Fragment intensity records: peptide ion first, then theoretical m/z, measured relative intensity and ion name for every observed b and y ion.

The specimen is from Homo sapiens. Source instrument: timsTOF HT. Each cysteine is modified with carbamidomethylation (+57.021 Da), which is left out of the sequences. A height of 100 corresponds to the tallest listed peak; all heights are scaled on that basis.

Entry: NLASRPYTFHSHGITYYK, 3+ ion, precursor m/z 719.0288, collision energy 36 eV
'228.134' '29.3' b2
'237.123' '17.2' y3++
'299.171' '23.9' b3
'310.176' '81.7' y2
'386.203' '20.7' b4
'441.229' '75.8' y7++
'452.238' '14.0' b8++
'473.239' '47.6' y3
'484.745' '87.6' y8++
'525.772' '18.5' b9++
'542.305' '64.3' b5
'553.275' '68.6' y9++
'574.287' '57.0' y4
'594.301' '78.2' b10++
'626.809' '63.2' y10++
'637.817' '41.4' b11++
'639.357' '12.1' b6
'677.333' '12.1' y11++
'687.371' '22.6' y5
'706.347' '34.9' b12++
'734.858' '73.6' b13++
'744.393' '59.1' y6
'791.400' '23.7' b14++
'802.421' '17.5' b7
'807.391' '10.8' y13++
'841.924' '39.3' b15++
'881.452' '63.2' y7
'885.442' '13.4' y14++
'903.468' '53.0' b8
'923.455' '67.5' b16++
'928.958' '18.5' y15++
'964.476' '89.3' y16++
'968.484' '82.3' y8
'1004.987' '67.5' b17++
'1021.018' '28.8' y17++
'1050.537' '100.0' b9
'1105.542' '34.4' y9
'1187.596' '51.4' b10
'1252.611' '13.7' y10
'1274.628' '15.6' b11
'1353.659' '7.3' y11
'1411.687' '9.4' b12
'1613.775' '10.5' y13

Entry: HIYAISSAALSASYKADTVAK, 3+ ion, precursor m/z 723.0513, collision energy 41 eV
'251.150' '90.0' b2
'422.222' '64.0' b8++
'485.251' '65.0' b4
'533.293' '62.0' y5
'598.335' '74.0' b5
'627.340' '100.0' y12++
'685.367' '40.0' b6
'732.425' '42.0' y7
'772.399' '56.0' b7
'843.436' '35.0' b8
'895.488' '27.0' y8
'959.002' '67.0' y19++
'982.520' '56.0' y9
'1140.589' '42.0' y11

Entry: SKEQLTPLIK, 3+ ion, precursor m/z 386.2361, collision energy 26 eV
'216.134' '28.0' b2
'235.670' '30.7' y4++
'260.197' '39.5' y2
'345.177' '44.7' b3
'373.281' '31.0' y3
'470.334' '100.0' y4
'473.235' '38.0' b4
'571.381' '18.2' y5
'586.320' '19.8' b5
'684.465' '13.4' y6
'687.367' '17.6' b6
'897.504' '31.6' b8
'941.567' '19.5' y8

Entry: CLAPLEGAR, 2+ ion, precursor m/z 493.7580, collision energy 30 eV
'274.122' '15.2' b2
'303.178' '15.8' y3
'345.159' '10.5' b3
'432.220' '19.5' y4
'545.304' '9.6' y5
'555.296' '8.6' b5
'642.357' '100.0' y6
'713.394' '44.1' y7
'826.478' '12.3' y8

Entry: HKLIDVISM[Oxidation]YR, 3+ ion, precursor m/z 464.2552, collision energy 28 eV
'338.182' '11.8' y2
'353.716' '37.4' b6++
'379.245' '42.4' b3
'485.218' '19.1' y3
'492.329' '22.9' b4
'572.250' '100.0' y4
'607.356' '21.0' b5
'685.334' '30.2' y5
'706.425' '42.0' b6
'784.402' '10.3' y6
'899.429' '19.1' y7